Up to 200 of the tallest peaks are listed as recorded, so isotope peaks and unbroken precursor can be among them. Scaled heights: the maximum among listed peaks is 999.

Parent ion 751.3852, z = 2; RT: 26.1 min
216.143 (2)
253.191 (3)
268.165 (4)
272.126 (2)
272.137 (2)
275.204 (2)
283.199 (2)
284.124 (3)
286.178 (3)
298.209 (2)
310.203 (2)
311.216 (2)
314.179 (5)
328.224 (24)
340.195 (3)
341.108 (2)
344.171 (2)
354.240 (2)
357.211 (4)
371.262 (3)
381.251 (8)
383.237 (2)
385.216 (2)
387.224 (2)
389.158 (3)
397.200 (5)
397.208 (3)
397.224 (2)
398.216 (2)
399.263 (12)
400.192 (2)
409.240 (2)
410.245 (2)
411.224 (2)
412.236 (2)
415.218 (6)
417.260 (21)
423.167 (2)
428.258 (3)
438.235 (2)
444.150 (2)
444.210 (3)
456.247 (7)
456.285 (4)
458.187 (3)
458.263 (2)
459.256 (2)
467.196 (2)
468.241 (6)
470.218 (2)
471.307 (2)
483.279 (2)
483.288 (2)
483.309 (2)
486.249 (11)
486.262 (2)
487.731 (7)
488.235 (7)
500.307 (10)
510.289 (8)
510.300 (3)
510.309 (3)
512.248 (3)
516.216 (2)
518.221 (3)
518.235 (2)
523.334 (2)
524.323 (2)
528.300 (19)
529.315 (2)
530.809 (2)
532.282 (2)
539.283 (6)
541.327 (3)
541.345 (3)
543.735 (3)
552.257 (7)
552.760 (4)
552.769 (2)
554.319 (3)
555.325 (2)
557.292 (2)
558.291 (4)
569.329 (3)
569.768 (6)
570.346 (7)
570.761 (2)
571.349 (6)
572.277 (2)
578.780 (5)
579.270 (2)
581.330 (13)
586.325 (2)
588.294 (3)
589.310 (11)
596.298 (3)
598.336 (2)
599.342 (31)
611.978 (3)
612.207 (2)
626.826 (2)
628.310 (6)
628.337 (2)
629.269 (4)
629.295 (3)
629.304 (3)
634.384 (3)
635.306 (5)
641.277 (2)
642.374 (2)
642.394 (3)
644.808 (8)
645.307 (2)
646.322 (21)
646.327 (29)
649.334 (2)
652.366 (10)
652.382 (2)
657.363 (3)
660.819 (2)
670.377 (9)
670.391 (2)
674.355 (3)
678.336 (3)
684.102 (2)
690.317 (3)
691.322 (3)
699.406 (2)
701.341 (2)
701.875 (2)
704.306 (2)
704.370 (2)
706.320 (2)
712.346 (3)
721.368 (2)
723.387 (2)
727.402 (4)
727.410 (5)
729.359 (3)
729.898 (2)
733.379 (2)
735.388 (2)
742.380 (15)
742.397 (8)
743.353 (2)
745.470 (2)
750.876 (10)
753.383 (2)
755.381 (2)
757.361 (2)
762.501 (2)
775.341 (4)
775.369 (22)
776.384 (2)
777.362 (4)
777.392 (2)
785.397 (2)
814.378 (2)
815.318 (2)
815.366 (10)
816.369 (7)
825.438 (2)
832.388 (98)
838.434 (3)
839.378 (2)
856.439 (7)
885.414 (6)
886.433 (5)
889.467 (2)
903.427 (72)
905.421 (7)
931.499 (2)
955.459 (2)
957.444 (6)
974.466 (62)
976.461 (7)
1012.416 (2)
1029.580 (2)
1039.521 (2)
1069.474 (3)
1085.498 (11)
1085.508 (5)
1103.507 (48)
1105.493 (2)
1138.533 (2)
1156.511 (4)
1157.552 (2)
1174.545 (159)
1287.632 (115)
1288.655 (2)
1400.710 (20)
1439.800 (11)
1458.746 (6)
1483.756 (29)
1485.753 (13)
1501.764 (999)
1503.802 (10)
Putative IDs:
  TLLAEAAGEGGDGRGK | 0.99
Mods: none
Chemical formula: C61H104N20O24
Bonds covered: 13 of 15
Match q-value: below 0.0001
Taxon: Chryseobacterium nematophagum
Residues the ladder does not order: G13-G15
Annotation: 272.126 int. AEA; 328.224 b3; 381.251 b4-18; 399.263 b4; 417.260 y4; 487.731 y11^2+; 488.235 y11^2+ M+1; 500.307 a5; 510.289 b5-18; 528.300 b5; 532.282 y5; 552.257 y12^2+; 552.760 y12^2+ M+1; 571.349 a6; 572.277 y6-17; 578.780 y13-18^2+; 579.270 y13-17^2+; 581.330 b6-18; 589.310 y6; 599.342 b6; 628.310 y7-18; 629.304 y7-17; 635.306 y14-18^2+; 646.327 y7; 652.366 b7-18; 670.377 b7; 678.336 b15^2+; 699.406 a8; 727.402 b8; 742.380 prec-18^2+; 757.361 y8-18; 775.369 y8; 814.378 y9-18; 815.366 y9-17; 816.369 y9-17 M+1; 832.388 y9; 838.434 b9-18; 856.439 b9; 885.414 y10-18; 903.427 y10; 957.444 y11-17; 974.466 y11; 1085.498 b12; 1103.507 y12; 1174.545 y13; 1287.632 y14; 1400.710 y15; 1501.764 prec

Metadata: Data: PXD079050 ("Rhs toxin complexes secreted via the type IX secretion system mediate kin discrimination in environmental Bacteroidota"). Origin (species): Chryseobacterium nematophagum. Conditions of this sample: material: culture supernatant (secreted proteins); genotype: wild type; time: overnight culture; extract: TCA precipitation. Proteins were digested with trypsin. The experiment used timsTOF HT as its mass spectrometer.